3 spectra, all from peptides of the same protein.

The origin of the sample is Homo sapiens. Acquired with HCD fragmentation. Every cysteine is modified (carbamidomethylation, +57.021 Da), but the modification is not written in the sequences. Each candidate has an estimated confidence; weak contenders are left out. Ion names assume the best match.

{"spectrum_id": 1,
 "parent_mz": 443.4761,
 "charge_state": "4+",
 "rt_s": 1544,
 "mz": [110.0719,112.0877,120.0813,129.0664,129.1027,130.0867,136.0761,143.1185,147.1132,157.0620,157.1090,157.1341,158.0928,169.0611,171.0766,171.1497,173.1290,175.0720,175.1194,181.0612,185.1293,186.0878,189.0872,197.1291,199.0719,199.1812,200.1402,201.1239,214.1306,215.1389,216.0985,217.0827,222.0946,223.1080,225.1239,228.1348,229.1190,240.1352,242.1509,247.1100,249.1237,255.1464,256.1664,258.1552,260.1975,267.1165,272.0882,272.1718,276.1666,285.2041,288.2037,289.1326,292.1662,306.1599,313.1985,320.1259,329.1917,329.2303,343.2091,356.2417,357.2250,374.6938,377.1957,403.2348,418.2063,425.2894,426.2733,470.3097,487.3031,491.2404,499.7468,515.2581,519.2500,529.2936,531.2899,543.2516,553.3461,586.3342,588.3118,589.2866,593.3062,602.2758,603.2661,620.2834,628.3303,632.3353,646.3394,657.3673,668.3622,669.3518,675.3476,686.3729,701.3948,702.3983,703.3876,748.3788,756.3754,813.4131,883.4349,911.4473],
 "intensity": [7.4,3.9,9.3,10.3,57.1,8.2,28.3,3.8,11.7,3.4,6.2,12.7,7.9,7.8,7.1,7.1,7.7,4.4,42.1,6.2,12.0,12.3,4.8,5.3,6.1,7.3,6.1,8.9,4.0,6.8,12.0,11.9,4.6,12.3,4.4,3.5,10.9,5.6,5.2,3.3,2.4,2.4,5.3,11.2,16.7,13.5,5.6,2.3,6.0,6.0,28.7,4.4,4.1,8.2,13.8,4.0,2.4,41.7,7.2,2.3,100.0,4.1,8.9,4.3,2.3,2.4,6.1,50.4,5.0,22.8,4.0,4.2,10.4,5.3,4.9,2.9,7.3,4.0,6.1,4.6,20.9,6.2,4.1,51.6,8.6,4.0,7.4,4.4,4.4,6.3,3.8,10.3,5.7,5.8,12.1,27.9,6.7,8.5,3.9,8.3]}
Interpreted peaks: {"357.2250": "b3", "620.2834": "y5", "470.3097": "b4", "175.1194": "y1", "329.2303": "a3", "136.0761": "immonium Y", "748.3788": "y6", "491.2404": "y4", "186.0878": "internal-NA", "217.0827": "internal-TD", "258.1552": "b2", "201.1239": "internal-TV", "377.1957": "y3", "911.4473": "y7", "306.1599": "y2", "158.0928": "y1-NH3", "173.1290": "internal-TV-CO", "553.3461": "b5-H2O", "215.1389": "internal-IT", "669.3518": "b6-NH3", "602.2758": "y5-H2O", "157.1090": "y1-H2O", "199.0719": "internal-TD-H2O", "197.1291": "internal-IT-H2O", "189.0872": "internal-TD-CO", "175.0720": "internal-SS", "289.1326": "y2-NH3", "374.6938": "y6++", "292.1662": "internal-YK", "499.7468": "y8++", "112.0877": "immonium R-NH3", "157.0620": "internal-SS-H2O", "543.2516": "y9++"}
Possible identities:
1. RTVITDSSYKENAMR (confidence 0.99)

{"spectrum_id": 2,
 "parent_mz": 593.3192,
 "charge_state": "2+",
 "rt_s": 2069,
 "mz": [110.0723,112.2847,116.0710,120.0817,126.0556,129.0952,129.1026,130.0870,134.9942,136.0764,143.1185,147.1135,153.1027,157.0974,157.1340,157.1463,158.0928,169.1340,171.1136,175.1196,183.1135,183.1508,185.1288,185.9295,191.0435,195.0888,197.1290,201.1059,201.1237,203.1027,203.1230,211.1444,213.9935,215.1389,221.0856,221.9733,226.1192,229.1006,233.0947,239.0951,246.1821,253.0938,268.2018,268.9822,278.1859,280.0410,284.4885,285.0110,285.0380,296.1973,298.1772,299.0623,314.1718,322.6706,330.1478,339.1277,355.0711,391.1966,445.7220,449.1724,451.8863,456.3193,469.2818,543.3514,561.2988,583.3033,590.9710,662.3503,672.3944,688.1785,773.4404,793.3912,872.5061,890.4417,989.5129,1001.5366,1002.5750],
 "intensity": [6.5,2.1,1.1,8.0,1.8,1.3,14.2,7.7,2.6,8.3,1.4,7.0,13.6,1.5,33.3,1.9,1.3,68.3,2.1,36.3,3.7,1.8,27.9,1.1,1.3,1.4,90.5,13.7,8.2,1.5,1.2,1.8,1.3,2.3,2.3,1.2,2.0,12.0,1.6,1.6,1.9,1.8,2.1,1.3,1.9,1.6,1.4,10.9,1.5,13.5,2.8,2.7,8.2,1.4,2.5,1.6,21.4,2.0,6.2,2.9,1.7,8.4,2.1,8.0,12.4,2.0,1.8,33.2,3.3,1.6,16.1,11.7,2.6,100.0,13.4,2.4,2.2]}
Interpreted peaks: {"890.4417": "y8", "197.1290": "b2", "169.1340": "a2", "175.1196": "y1", "662.3503": "y6", "201.1059": "internal-PM-CO", "296.1973": "b3", "989.5129": "y9", "561.2988": "y5", "229.1006": "internal-PM", "793.3912": "y7", "445.7220": "y8++", "330.1478": "internal-PMT", "215.1389": "internal-LT", "268.2018": "a3", "171.1136": "internal-GL", "391.1966": "y3", "278.1859": "b3-H2O", "233.0947": "internal-MT", "143.1185": "internal-GL-CO", "322.6706": "y6-H2O++", "158.0928": "y1-NH3"}
Possible identities:
1. VPVPMTGLTDR (confidence 0.99)

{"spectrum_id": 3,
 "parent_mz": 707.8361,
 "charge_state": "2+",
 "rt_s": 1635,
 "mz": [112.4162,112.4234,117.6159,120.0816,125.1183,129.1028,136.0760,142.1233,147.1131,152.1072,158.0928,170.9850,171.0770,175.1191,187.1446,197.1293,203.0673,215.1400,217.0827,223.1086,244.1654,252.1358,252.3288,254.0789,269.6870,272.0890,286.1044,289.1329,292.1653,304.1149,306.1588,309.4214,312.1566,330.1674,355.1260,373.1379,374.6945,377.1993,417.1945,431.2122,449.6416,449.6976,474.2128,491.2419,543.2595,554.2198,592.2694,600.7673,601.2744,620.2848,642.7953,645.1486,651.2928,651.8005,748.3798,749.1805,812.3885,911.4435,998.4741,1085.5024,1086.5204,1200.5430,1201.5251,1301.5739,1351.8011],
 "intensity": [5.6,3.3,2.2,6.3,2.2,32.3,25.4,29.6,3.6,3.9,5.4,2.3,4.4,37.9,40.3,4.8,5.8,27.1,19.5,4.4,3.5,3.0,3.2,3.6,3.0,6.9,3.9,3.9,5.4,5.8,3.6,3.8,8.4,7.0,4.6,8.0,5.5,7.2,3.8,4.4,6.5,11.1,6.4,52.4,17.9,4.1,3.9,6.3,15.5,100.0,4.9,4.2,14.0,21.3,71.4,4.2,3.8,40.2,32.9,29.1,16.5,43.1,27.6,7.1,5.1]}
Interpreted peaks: {"620.2848": "y5", "748.3798": "y6", "491.2419": "y4", "1200.5430": "y10", "187.1446": "a2", "911.4435": "y7", "175.1191": "y1", "998.4741": "y8", "1085.5024": "y9", "215.1400": "b2", "136.0760": "immonium Y", "651.8005": "y11++ M+1", "217.0827": "internal-TD", "543.2595": "y9++", "651.2928": "y11++", "312.1566": "b3-H2O", "377.1993": "y3", "1301.5739": "y11", "330.1674": "b3", "474.2128": "y4-NH3", "600.7673": "y10++", "304.1149": "internal-TDS", "203.0673": "internal-DS", "374.6945": "y6++", "158.0928": "y1-NH3", "292.1653": "internal-YK", "197.1293": "b2-H2O", "289.1329": "y2-NH3", "286.1044": "internal-TDS-H2O", "417.1945": "b4", "306.1588": "y2"}
Possible identities:
1. ITDSSYKENAMR (confidence 0.99)

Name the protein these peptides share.
UDP-glucuronosyltransferase 2A3 (UGT2A3, Q6UWM9).

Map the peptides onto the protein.
VPVPMTGLTDR (192-202), RTVITDSSYKENAMR (428-442), ITDSSYKENAMR (431-442).

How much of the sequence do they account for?
The peptides cover 26 of the 527 residues, i.e. 5%.